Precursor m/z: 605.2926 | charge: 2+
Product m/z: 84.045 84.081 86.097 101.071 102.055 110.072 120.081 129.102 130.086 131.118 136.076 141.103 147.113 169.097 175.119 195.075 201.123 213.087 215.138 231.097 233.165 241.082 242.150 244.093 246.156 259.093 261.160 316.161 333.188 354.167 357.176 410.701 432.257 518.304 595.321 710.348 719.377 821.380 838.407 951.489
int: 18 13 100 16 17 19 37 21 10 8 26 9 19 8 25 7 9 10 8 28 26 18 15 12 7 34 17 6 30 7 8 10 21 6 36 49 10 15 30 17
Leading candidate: EELQDYVSAR, 99%
Elemental formula: C51H80N14O20; Error: +2.7 ppm; Share of listed intensity explained: 70%; Bonds covered: 8 of 9; Source protein: Dynein heavy chain, cytoplasmic (dhc-1, Q19020); Location: 2830-2839; Taxon: Caenorhabditis elegans; Observed mass: 1208.571 Da
Peak assignments:
84.045 E-H2O immonium
86.097 L/I immonium
101.071 Q immonium
102.055 a1
136.076 Y immonium
175.119 y1
231.097 a2
241.082 b2-H2O
242.150 internal LQ
244.093 internal QD
246.156 y2
259.093 b2
316.161 y3-NH3
333.188 y3
354.167 b3-H2O
357.176 internal LQD
410.701 y7-H2O 2+
432.257 y4
595.321 y5
710.348 y6
821.380 y7-NH3
838.407 y7
951.489 y8

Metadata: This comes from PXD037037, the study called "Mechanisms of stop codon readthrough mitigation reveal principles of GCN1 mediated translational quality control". Species listed for the study: Caenorhabditis elegans and Homo sapiens. The protease used was trypsin. Precursors were fragmented using HCD; instrument: Q Exactive HF.